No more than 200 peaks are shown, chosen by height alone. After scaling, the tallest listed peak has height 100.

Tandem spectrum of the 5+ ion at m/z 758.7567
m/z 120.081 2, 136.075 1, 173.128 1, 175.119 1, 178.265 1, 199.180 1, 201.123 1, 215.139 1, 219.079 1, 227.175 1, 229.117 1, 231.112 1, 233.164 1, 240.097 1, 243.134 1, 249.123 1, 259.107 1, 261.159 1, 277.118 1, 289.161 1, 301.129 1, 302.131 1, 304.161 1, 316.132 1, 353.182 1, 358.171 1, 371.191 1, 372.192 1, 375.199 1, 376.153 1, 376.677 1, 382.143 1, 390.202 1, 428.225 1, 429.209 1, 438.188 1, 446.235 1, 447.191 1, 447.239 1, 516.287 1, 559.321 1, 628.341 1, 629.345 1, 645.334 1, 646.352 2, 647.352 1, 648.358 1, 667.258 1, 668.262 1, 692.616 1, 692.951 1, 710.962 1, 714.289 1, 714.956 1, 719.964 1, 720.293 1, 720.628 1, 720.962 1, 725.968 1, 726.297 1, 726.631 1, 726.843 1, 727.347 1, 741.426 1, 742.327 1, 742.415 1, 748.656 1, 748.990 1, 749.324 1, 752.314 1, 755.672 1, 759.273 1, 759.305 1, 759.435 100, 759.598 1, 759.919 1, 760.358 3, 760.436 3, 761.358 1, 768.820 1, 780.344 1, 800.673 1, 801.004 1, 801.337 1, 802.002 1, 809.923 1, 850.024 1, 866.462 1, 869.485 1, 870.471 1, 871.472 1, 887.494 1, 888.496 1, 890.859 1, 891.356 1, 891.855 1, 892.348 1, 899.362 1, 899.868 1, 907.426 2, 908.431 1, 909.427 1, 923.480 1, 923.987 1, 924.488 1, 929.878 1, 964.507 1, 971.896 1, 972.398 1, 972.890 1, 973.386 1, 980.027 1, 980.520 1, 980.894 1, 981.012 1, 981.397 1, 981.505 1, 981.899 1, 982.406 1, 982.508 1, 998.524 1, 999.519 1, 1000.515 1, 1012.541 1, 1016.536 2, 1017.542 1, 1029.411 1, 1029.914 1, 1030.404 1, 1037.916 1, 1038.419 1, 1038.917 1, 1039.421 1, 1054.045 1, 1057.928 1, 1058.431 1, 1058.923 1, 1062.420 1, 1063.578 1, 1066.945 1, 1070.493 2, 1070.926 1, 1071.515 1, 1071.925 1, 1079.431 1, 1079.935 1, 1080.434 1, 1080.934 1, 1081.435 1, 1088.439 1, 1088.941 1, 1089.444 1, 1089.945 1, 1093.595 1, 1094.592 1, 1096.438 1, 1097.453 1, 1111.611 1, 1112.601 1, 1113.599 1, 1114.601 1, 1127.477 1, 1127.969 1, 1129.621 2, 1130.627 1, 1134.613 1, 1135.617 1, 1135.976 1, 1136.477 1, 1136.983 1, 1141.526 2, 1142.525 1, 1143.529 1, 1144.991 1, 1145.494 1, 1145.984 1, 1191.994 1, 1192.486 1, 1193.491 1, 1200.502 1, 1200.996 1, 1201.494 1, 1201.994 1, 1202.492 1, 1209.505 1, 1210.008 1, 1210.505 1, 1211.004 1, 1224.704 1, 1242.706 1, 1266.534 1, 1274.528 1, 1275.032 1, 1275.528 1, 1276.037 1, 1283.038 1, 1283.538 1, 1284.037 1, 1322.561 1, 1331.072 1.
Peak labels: -
Call: no reliable match

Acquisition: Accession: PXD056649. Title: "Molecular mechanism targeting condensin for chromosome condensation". Source organism: Saccharomyces cerevisiae. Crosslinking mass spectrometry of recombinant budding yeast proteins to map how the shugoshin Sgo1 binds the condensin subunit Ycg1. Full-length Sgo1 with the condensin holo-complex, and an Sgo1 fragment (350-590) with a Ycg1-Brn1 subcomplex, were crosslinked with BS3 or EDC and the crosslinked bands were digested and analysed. Recorded for this sample: material: recombinant Sgo1 (350-590) with Ycg1 (6-932, delta 499-555)-Brn1 (384-529); treatment: BS3 crosslinking; extract: gel band, trypsin digest. Protein digestion was performed with trypsin. MS/MS acquired on Orbitrap Fusion Lumos.